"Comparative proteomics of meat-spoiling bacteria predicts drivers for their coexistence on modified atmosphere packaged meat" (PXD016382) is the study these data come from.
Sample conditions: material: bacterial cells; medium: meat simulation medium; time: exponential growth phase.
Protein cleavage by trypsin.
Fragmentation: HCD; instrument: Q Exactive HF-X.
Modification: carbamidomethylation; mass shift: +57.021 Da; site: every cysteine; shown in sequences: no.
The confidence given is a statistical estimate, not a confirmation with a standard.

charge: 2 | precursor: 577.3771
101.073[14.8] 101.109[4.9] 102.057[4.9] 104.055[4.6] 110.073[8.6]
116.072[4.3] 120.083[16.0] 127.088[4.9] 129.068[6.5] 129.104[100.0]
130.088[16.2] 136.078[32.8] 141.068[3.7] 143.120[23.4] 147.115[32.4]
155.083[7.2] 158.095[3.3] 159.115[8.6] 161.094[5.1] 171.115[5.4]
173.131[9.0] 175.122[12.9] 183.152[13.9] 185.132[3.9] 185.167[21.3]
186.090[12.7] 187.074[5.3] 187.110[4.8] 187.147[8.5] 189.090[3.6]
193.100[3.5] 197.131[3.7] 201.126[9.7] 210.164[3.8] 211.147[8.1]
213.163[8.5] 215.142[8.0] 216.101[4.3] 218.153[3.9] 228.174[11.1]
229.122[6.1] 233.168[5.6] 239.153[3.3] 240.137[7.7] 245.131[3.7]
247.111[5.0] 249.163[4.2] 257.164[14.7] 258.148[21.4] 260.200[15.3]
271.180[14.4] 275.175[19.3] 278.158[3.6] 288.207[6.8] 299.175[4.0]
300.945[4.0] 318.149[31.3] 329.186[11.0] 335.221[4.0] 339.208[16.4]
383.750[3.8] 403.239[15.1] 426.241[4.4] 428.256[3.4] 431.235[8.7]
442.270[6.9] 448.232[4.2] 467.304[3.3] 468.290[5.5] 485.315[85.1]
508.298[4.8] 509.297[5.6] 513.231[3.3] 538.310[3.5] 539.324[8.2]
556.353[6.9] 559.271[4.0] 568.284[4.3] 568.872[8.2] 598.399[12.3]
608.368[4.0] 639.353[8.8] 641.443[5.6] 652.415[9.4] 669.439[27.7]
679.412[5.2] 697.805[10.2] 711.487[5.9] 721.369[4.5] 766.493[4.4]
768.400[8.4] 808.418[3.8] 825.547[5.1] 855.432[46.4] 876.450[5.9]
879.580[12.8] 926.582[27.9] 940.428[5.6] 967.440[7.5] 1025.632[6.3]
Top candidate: KVTNLIPIQK (0.99)
Mods: none
Protein match: Helix-turn-helix domain-containing protein (RAK27_15050, A0AAW9JZB7)
Position in protein: 273-282
Precursor neutral mass: 1152.740 Da
Order taken from the database: K1-V2, T3-N4
Annotated peaks: 129.104 (y1-H2O); 485.315 (y4); 147.115 (y1); 926.582 (y8); 669.439 (b6); 258.148 (y2-NH3); 275.175 (y2); 339.208 (int(PIQ)); 130.088 (y1-NH3); 101.073 (immonium Q); 257.164 (y2-H2O); 879.580 (b8); 598.399 (y5); 228.174 (b2); 329.186 (int(TNL)); 652.415 (b6-NH3); 539.324 (b5-NH3); 211.147 (b2-NH3); 442.270 (int(TNLI)); 556.353 (b5); 711.487 (y6); 641.443 (a6); 468.290 (y4-NH3); 101.109 (a1); 426.241 (b4-NH3); 766.493 (b7); 335.221 (b6 2+); 383.750 (b7 2+); 210.164 (b2-H2O); 428.256 (int(VTNL)); 467.304 (y4-H2O)